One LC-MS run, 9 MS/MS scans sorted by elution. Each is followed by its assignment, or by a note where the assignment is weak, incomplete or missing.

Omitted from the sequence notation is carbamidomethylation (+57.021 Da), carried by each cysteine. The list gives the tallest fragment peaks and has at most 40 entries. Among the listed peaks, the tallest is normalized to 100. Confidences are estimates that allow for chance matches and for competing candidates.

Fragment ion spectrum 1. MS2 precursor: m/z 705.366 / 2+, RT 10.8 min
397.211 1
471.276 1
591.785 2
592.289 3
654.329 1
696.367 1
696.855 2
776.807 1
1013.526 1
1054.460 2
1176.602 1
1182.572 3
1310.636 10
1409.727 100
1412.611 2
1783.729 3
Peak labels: 397.211 -> y_3, 591.785 -> y_10^2, 696.367 -> precursor-18^2, 696.855 -> precursor-17^2, 1013.526 -> b_9, 1054.460 -> y_9, 1176.602 -> b_10, 1182.572 -> y_10, 1310.636 -> y_11, 1409.727 -> precursor
Potential peptides:
- VKKDGDELQYSK [very likely]
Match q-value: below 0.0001
Taxon: Flavobacterium johnsoniae
Stretches of unproven order: D4-Q9, S11-K12

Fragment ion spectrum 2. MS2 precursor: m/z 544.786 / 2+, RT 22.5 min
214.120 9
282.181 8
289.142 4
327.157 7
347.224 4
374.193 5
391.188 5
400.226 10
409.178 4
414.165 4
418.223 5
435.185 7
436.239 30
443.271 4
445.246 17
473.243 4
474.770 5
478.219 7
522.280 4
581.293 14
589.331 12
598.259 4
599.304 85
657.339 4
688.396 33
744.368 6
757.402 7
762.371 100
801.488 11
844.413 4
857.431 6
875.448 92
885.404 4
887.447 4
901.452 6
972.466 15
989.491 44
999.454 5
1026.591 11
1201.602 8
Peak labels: 214.120 -> b_2, 414.165 -> int YYS, 418.223 -> y_4-18, 436.239 -> y_4, 473.243 -> b_4-17, 581.293 -> y_5-18, 599.304 -> y_5, 762.371 -> y_6, 857.431 -> y_7-18, 875.448 -> y_7, 972.466 -> y_8-17, 989.491 -> y_8
Potential peptides:
- VNIYYSTTK [near certain]
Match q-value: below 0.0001
Taxon: Flavobacterium johnsoniae
Stretches of unproven order: S6-K9

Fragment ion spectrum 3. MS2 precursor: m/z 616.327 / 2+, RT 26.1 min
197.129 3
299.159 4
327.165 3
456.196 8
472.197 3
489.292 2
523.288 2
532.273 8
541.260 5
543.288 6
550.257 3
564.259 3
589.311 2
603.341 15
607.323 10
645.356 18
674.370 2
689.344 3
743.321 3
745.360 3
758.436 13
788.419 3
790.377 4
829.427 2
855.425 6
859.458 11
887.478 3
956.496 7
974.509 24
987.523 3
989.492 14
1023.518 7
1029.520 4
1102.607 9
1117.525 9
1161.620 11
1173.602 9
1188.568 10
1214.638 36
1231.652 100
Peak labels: 327.165 -> b_3-18, 532.273 -> y_4, 543.288 -> y_9-17^2, 607.323 -> precursor-18^2, 645.356 -> y_5, 758.436 -> y_6, 829.427 -> b_7, 887.478 -> y_7, 956.496 -> y_8-18, 974.509 -> y_8, 1102.607 -> y_9, 1231.652 -> precursor
Potential peptides:
- EKSELLEIDR [near certain]
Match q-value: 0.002
Stretches of unproven order: I8-R10

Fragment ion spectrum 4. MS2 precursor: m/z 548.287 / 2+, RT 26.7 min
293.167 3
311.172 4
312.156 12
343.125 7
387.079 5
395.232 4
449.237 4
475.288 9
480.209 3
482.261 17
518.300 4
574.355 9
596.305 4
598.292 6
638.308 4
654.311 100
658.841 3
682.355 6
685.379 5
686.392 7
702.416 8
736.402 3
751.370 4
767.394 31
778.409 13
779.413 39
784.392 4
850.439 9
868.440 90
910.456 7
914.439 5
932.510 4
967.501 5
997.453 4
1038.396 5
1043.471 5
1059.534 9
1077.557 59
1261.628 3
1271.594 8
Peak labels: 311.172 -> b_3-18, 312.156 -> b_3-17, 395.232 -> y_3, 482.261 -> y_4, 596.305 -> b_6-18, 654.311 -> y_6, 767.394 -> y_7, 784.392 -> b_8-18, 850.439 -> y_8-18, 868.440 -> y_8, 967.501 -> y_9
Potential peptides:
- QVTIGDSTFK [near certain]
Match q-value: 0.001
Taxon: Flavobacterium johnsoniae
Stretches of unproven order: G5-D6, T8-K10

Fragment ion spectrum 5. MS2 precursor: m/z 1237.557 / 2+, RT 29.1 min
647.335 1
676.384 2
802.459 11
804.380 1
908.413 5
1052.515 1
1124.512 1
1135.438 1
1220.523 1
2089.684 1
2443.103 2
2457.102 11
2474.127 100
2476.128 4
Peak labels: 647.335 -> y_6, 804.380 -> b_7, 908.413 -> y_16-18^2, 1052.515 -> y_9, 2474.127 -> precursor
Potential peptides:
- IDNAVQYDNNGFAYQNGEQVSK [toss-up]

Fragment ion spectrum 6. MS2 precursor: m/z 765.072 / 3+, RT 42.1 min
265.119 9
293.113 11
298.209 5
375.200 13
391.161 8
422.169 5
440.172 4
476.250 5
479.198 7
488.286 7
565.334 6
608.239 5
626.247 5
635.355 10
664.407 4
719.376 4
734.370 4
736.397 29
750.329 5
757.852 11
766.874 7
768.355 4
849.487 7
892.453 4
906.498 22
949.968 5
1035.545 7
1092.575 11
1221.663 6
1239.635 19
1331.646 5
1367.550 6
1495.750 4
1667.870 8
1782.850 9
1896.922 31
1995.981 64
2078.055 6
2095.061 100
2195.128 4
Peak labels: 298.209 -> b_3, 565.334 -> y_5, 664.407 -> y_6, 1667.870 -> y_15, 1782.850 -> y_16, 1896.922 -> y_17, 1995.981 -> y_18, 2078.055 -> y_19-17, 2095.061 -> y_19
Potential peptides:
- VVVVNDNSTDKTEEVVLSFAK [very likely]
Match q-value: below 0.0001
Taxon: Flavobacterium johnsoniae
Stretches of unproven order: N7-V15, L17-K21

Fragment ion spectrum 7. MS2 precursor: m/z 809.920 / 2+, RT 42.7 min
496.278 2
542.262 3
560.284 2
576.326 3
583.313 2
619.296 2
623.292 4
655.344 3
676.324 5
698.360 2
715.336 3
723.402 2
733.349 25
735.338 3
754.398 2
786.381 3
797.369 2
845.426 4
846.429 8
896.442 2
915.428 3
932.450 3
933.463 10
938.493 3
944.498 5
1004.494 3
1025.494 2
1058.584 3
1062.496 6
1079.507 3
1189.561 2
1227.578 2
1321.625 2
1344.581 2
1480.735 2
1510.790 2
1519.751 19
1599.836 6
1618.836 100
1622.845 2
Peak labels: 576.326 -> y_5, 723.402 -> y_6, 797.369 -> b_7, 896.442 -> b_8, 1025.494 -> b_9-18, 1519.751 -> y_13, 1618.836 -> precursor
Potential peptides:
- VPEENLDVFTSLQK [very likely]
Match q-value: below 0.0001
Taxon: Flavobacterium johnsoniae
Stretches of unproven order: P2-D7, T10-K14

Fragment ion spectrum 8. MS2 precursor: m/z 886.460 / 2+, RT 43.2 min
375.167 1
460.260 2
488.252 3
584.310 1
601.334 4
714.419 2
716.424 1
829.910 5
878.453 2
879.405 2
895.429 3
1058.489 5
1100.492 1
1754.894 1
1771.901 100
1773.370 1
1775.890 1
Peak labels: 488.252 -> b_4, 584.310 -> b_5-17, 601.334 -> b_5, 714.419 -> b_6, 829.910 -> y_13^2, 895.429 -> y_7, 1058.489 -> y_8, 1771.901 -> precursor
Potential peptides:
- IPNYLLYSQDIYNR [very likely]
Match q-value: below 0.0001
Stretches of unproven order: P2-Y4, S8-R14

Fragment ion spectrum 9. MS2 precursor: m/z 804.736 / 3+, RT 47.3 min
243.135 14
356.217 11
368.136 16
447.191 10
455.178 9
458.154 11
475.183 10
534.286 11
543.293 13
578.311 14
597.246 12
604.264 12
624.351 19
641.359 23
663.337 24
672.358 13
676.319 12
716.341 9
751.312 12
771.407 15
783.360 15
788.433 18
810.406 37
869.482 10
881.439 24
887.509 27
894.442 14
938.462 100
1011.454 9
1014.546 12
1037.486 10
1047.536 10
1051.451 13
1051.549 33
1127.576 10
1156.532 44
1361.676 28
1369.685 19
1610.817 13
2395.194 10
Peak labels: 243.135 -> int EL, 534.286 -> y_6, 641.359 -> b_7, 663.337 -> y_7, 771.407 -> b_8-17, 788.433 -> b_8, 810.406 -> y_8, 869.482 -> b_9-18, 881.439 -> y_9, 887.509 -> b_9, 938.462 -> y_10, 1051.549 -> y_11, 1361.676 -> b_14
Potential peptides:
- VGAVNSIFVGSSNELGAFESGATAK [very likely]
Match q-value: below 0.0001
Stretches of unproven order: V1-I7, G10-E14, S20-K25

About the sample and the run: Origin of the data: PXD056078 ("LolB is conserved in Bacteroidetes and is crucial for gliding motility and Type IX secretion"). The sample was taken from Flavobacterium johnsoniae. The protease here was trypsin. Mass spectrometer: timsTOF Pro.